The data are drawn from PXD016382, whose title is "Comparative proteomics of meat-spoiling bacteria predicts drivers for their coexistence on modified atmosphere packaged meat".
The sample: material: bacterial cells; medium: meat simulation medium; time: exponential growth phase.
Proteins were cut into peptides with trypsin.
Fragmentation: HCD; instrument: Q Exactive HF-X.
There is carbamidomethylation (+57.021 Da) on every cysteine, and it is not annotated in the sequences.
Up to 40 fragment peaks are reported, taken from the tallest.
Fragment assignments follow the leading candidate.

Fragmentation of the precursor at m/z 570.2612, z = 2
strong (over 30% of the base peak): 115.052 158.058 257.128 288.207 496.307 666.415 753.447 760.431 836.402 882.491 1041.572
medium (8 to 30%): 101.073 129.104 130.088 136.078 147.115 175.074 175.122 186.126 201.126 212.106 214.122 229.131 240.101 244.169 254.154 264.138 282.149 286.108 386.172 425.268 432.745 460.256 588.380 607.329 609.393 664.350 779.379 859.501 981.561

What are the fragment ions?
mz,ion
288.207,y2+
836.402,y8+
175.122,y1+
779.379,y7+
664.350,y6+
460.256,y4+
286.108,b3-H2O+
175.074,a2+
607.329,y5+

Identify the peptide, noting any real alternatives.
- DSTGN(+0.98)GFGDLR 0.99

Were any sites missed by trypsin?
Zero.